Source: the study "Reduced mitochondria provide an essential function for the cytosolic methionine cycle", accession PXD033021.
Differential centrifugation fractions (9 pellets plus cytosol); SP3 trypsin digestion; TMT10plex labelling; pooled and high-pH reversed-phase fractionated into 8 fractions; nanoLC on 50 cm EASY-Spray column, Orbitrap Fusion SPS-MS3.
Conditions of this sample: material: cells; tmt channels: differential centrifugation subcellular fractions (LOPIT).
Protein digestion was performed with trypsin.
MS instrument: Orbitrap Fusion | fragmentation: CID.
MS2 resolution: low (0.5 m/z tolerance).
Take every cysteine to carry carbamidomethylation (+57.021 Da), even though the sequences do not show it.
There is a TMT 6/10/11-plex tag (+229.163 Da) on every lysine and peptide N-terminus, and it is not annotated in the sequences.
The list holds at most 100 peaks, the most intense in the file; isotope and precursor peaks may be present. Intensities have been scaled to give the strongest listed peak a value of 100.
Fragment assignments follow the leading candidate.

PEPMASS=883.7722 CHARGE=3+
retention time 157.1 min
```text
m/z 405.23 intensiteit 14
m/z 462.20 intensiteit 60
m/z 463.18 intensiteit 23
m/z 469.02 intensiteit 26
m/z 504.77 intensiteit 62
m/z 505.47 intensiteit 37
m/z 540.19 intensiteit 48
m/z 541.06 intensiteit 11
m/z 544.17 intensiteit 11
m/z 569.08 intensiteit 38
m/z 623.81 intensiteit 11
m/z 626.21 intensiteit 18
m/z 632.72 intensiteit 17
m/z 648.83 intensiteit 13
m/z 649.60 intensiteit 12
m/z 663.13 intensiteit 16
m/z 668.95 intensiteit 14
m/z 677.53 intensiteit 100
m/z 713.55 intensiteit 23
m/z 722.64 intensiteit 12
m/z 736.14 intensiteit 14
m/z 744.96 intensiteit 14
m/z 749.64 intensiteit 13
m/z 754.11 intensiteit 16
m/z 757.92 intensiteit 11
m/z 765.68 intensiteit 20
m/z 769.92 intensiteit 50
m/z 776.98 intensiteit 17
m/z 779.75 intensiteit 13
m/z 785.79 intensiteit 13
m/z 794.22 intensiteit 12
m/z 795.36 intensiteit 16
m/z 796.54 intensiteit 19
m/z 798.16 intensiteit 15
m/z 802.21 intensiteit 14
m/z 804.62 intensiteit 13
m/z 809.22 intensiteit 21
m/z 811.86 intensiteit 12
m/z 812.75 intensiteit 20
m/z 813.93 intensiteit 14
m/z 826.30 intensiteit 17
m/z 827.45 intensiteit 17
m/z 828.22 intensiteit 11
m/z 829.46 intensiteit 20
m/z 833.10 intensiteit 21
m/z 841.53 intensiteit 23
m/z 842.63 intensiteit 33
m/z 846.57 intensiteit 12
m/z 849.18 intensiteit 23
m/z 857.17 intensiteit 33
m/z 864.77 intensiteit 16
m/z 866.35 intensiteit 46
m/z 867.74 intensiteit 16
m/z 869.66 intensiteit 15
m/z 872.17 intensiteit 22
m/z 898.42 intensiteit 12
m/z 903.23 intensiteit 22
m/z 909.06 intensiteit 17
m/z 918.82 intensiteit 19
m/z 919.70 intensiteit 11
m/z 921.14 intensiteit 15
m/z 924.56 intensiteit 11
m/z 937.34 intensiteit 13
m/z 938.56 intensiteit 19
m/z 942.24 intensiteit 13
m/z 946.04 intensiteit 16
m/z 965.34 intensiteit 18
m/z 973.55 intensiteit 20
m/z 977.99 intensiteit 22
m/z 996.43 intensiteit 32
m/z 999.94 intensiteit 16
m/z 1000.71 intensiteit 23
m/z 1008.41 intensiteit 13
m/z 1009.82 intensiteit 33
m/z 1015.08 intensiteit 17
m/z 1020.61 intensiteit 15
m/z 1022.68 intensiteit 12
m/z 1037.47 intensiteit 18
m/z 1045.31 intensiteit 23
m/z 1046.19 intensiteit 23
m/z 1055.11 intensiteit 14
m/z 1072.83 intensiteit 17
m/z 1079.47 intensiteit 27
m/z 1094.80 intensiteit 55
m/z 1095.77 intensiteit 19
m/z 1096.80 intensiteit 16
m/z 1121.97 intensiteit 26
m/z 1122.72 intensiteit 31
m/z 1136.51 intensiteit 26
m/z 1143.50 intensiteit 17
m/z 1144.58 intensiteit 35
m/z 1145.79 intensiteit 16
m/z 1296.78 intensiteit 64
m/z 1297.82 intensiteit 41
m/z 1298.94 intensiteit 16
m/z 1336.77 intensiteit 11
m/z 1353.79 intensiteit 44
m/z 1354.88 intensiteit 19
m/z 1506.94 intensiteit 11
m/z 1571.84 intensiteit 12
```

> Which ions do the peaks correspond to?
462.20: y4
795.36: y7
996.43: y9
1143.50: y10
1353.79: y12
677.53: y12(2+)
785.79: y14(2+)
857.17: y16(2+)
921.14: y17(2+)
937.34: b6
1008.41: b7
1136.51: b9
1296.78: b10
754.11: b12(2+)
827.45: b13(2+)
1009.82: b16(2+)
1045.31: b17(2+)
1094.80: b18(2+)
1079.47: b8 or y20(2+)
463.18: y4 isotope
1297.82: b10 isotope
1354.88: y12 isotope

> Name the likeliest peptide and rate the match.
* FDGLFQAAGCPIFNSYAVTADR	0.99

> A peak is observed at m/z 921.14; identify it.
Identity of m/z 921.14: y17(2+) - the last 17 residues (QAAGCPIFNSYAVTADR), charge 2+.

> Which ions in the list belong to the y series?
y4, y7, y9, y10, y12, y14, y16 and y17.

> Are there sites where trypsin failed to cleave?
Zero missed sites.

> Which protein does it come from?
Uncharacterized protein (PAPYR_1425, A0ABQ8USX0), residues 305 to 326.